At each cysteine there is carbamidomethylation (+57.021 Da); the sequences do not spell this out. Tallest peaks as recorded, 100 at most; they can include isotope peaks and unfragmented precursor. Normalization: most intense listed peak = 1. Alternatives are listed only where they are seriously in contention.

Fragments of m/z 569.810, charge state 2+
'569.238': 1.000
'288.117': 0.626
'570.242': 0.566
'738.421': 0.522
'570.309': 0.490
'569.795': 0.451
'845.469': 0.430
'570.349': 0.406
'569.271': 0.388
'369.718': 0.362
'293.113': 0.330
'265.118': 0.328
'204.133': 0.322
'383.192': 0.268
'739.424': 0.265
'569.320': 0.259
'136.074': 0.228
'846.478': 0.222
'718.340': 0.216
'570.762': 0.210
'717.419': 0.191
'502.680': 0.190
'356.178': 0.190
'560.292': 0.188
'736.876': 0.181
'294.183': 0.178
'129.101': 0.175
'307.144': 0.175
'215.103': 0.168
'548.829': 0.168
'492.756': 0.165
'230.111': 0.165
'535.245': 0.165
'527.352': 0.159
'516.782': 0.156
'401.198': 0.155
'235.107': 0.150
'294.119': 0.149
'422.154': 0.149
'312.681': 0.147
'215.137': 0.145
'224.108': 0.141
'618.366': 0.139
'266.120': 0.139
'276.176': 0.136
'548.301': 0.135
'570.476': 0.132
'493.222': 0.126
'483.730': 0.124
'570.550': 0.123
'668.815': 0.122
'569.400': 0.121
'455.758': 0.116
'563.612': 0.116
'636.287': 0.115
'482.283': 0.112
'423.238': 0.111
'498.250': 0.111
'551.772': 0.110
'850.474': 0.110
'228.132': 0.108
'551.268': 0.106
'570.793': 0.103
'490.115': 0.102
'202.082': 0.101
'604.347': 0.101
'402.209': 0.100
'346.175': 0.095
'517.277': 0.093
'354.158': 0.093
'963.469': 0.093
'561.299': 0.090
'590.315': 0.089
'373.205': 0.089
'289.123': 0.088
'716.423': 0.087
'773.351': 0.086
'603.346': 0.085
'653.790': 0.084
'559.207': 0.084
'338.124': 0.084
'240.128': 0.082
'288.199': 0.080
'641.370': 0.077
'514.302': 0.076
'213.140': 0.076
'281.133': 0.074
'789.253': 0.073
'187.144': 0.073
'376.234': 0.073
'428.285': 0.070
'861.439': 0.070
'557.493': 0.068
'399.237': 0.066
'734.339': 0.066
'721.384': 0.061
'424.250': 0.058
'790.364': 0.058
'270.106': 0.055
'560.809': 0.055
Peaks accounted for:
b3-H2O	270.106
b3	288.117
b3 iso1	289.123
y7++	369.718
a4	373.205
b4-H2O	383.192
b4	401.198
b5	498.250
parent-H2O++	560.809
y6	641.370
y7	738.421
y7 iso1	739.424
Plausible peptides: {"GETLPPVGVNR": "99%"}
Molecular formula: C49H83N15O16; Monoisotopic mass: 1137.6142 Da; Explained intensity: 16%; Precursor neutral mass: 1137.605 Da; Stretches of unproven order: G1-T3, P6-R11
Further peaks fit a co-eluting peptide: YEELQSLAGK [z=2] - y2 204.133, b2 293.113, b3 422.154, y6 603.346, y7 716.423, y8 845.469

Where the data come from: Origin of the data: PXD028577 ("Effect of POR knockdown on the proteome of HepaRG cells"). The biological material was derived from Homo sapiens. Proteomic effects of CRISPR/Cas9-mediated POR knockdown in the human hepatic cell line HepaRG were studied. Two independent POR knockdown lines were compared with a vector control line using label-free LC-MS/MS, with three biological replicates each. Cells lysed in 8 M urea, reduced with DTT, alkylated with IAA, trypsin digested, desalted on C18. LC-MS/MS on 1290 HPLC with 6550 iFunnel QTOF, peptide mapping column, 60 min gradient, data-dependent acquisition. Sample details: strain: HepaRG; material: differentiated HepaRG cells; genotype: vector control. Digestion of the proteins employed trypsin. What were the spectra measured on? 6550 iFunnel Q-TOF LC/MS.